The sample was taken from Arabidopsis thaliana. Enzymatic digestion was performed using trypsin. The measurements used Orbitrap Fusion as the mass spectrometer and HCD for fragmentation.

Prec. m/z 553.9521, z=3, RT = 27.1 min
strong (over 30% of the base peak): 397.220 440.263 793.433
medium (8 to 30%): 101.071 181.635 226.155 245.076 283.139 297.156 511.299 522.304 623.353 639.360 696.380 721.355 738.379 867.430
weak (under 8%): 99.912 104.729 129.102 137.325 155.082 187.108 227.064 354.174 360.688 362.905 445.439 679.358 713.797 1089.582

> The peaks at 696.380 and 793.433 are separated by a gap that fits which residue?
The residue matching the gap of 97.053 is proline (P), residue mass 97.053.

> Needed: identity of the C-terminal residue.
Alanine, written A.

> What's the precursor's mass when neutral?
Neutral mass = 3 × (m/z − 1.00728) = 1658.834 Da.

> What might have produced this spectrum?
1) EDTPKPAQPGQAPRPA - very high

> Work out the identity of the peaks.
y8 = 793.433, y4 = 440.263, y8++ = 397.220, y5 = 511.299, y7 = 696.380, int(PKPAQ) = 522.304, y6 = 639.360, int(PAQ) = 297.156, int(QPG) = 283.139, b7-H2O = 721.355, int(PK) = 226.155, Q immonium = 101.071, b8 = 867.430, b2 = 245.076, y11 = 1089.582, y7-NH3 = 679.358, b2-H2O = 227.064, int(PG) = 155.082, y2 = 187.108

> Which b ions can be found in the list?
b2 and b8.

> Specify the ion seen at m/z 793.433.
m/z 793.433 = y8; the last 8 residues (PGQAPRPA), charge 1+.

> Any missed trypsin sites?
Missed sites: 0.